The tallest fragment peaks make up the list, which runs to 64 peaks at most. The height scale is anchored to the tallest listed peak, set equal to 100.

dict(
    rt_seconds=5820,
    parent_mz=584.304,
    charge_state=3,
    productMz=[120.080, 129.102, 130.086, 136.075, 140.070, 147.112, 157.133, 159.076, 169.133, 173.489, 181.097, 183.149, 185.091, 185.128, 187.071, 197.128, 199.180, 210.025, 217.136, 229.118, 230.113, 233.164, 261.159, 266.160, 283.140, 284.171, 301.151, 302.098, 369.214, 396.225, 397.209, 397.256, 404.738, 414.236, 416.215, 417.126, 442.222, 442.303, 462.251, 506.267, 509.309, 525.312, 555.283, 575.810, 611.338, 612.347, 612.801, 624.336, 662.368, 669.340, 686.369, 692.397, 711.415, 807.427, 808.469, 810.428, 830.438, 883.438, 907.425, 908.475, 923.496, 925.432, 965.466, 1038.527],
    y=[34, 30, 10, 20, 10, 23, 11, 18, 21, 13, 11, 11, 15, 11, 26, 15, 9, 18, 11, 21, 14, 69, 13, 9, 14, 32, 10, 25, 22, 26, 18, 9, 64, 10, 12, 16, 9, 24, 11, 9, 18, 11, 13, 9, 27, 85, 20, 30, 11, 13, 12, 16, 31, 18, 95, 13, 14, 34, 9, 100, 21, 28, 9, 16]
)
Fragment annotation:
| m/z | ion |
|---|---|
| 808.47 | y7 |
| 612.35 | y5 |
| 404.74 | y7++ |
| 284.17 | y2 |
| 711.42 | y6 |
| 129.10 | y1-H2O |
| 624.34 | b6-H2O |
| 925.43 | b9-H2O |
| 396.23 | b4-H2O |
| 187.07 | int(DA) |
| 302.10 | int(DAD) |
| 147.11 | y1 |
| 169.13 | int(PV-CO) |
| 229.12 | int(LD) |
| 923.50 | y8 |
| 612.80 | y11++ |
| 509.31 | b5-H2O |
| 397.21 | b4-NH3 |
| 159.08 | int(DA-CO) |
| 1038.53 | y9 |
| 417.13 | int(DADD) |
| 197.13 | int(PV) |
| 283.14 | b3-H2O |
| 230.11 | b2 |
| 669.34 | y12++ |
| 555.28 | y10++ |
| 157.13 | int(AL-CO) |
| 525.31 | y4 |
| 185.13 | int(AL) |
| 462.25 | y8++ |
| 301.15 | b3 |
| 414.24 | b4 |
| 130.09 | y1-NH3 |
| 397.26 | y3 |
| 266.16 | y2-H2O |
Top candidate: QTALLDADDPVSQLHK (99%)
Modified residues: none; Share of listed intensity explained: 59%; Bond coverage: 14 of 15; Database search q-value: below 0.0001; Protein's organism: Mus musculus; Observed mass: 1749.890 Da

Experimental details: Organism(s): Mus musculus. The digesting enzyme was trypsin. Data were collected with HCD fragmentation on Orbitrap Fusion Lumos.